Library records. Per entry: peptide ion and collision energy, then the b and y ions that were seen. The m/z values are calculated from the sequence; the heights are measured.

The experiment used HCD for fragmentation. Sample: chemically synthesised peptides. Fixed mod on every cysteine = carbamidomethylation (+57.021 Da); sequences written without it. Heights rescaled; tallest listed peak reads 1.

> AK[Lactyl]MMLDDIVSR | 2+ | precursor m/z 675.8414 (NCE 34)
* 175.119 -> 0.566 y1
* 262.151 -> 0.081 y2
* 272.160 -> 0.741 b2
* 361.219 -> 0.107 y3
* 403.201 -> 0.257 b3
* 474.303 -> 0.255 y4
* 589.330 -> 0.226 y5
* 704.357 -> 0.222 y6
* 817.441 -> 0.330 y7
* 948.482 -> 0.582 y8
* 1079.522 -> 1.000 y9

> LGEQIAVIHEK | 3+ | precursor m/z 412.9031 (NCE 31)
* 147.113 -> 0.306 y1
* 171.113 -> 0.385 b2
* 207.111 -> 0.036 y3^2
* 263.653 -> 0.064 y4^2
* 276.155 -> 0.213 y2
* 300.155 -> 0.179 b3
* 313.187 -> 0.165 y5^2
* 348.706 -> 0.115 y6^2
* 405.248 -> 0.030 y7^2
* 428.214 -> 0.497 b4
* 469.277 -> 0.041 y8^2
* 526.298 -> 0.798 y4
* 533.798 -> 0.023 y9^2
* 541.298 -> 0.180 b5
* 545.798 -> 0.019 b10^2
* 562.309 -> 0.198 y10^2
* 612.335 -> 0.306 b6
* 625.367 -> 0.783 y5
* 696.404 -> 1.000 y6
* 711.404 -> 0.053 b7
* 809.488 -> 0.400 y7
* 824.488 -> 0.002 b8
* 937.547 -> 0.064 y8

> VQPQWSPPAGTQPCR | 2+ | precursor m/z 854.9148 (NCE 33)
* 175.119 -> 0.024 y1
* 228.134 -> 0.103 b2
* 325.187 -> 0.004 b3
* 335.150 -> 0.006 y2
* 432.202 -> 0.088 y3
* 443.714 -> 0.018 y8^2
* 453.246 -> 0.013 b4
* 492.240 -> 0.218 y9^2
* 535.756 -> 0.007 y10^2
* 560.261 -> 0.020 y4
* 639.325 -> 0.016 b5
* 661.309 -> 0.014 y5
* 692.825 -> 0.004 y12^2
* 718.330 -> 0.049 y6
* 726.357 -> 0.019 b6
* 741.351 -> 0.116 y13^2
* 789.367 -> 0.025 y7
* 886.420 -> 0.152 y8
* 983.473 -> 1.000 y9
* 1070.505 -> 0.472 y10
* 1256.584 -> 0.437 y11
* 1384.643 -> 0.032 y12
* 1481.695 -> 0.272 y13

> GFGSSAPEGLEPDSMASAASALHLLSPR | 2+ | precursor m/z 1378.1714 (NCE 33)
* 175.119 -> 0.192 y1
* 205.097 -> 0.082 b2
* 262.119 -> 0.053 b3
* 272.172 -> 0.292 y2
* 359.204 -> 0.311 y3
* 472.288 -> 0.213 y4
* 507.220 -> 0.055 b6
* 585.372 -> 0.219 y5
* 722.431 -> 0.366 y6
* 835.515 -> 0.175 y7
* 862.443 -> 0.114 y17^2
* 906.552 -> 0.119 y8
* 993.584 -> 0.299 y9
* 1012.018 -> 0.038 y20^2
* 1064.621 -> 0.292 y10
* 1125.065 -> 0.297 y22^2
* 1135.658 -> 0.128 y11
* 1222.690 -> 0.319 y12
* 1293.727 -> 0.372 y13
* 1424.768 -> 0.087 y14
* 1511.800 -> 0.410 y15
* 1723.880 -> 1.000 y17
* 1852.922 -> 0.180 y18

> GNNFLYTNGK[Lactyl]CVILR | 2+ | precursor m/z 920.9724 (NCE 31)
* 172.072 -> 0.670 b2
* 175.119 -> 0.763 y1
* 286.115 -> 1.000 b3
* 288.203 -> 0.550 y2
* 401.287 -> 0.658 y3
* 433.183 -> 0.816 b4
* 500.355 -> 0.176 y4
* 546.267 -> 0.382 b5
* 704.884 -> 0.005 y11^2
* 709.330 -> 0.104 b6
* 810.378 -> 0.082 b7
* 917.524 -> 0.131 y7
* 924.421 -> 0.014 b8
* 1440.658 -> 0.006 b12

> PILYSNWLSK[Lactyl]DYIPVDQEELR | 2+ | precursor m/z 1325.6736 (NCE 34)
* 175.119 -> 0.076 y1
* 211.144 -> 0.281 b2
* 288.203 -> 0.105 y2
* 324.228 -> 0.221 b3
* 417.246 -> 0.054 y3
* 487.292 -> 0.062 b4
* 546.288 -> 0.046 y4
* 574.324 -> 0.044 b5
* 674.347 -> 0.352 y5
* 688.366 -> 0.048 b6
* 789.374 -> 0.080 y6
* 874.446 -> 0.081 b7
* 888.442 -> 0.023 y7
* 985.495 -> 1.000 y8
* 1074.562 -> 0.013 b9
* 1098.579 -> 0.115 y9
* 1261.642 -> 0.214 y10
* 1376.669 -> 0.161 y11
* 1389.705 -> 0.022 b11
* 1576.785 -> 0.082 y12
* 1663.817 -> 0.233 y13
* 1665.852 -> 0.067 b13
* 1776.901 -> 0.120 y14
* 1962.981 -> 0.035 y15

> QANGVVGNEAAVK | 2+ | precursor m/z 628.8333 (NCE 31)
* 147.113 -> 1.000 y1
* 200.103 -> 0.419 b2
* 246.181 -> 0.123 y2
* 317.218 -> 0.183 y3
* 388.255 -> 0.150 y4
* 394.219 -> 0.037 y8^2
* 517.298 -> 0.065 y5
* 631.341 -> 0.049 y6
* 688.362 -> 0.521 y7
* 740.369 -> 0.019 b8
* 787.431 -> 0.570 y8
* 886.499 -> 0.202 y9
* 943.521 -> 0.197 y10
* 1011.485 -> 0.015 b11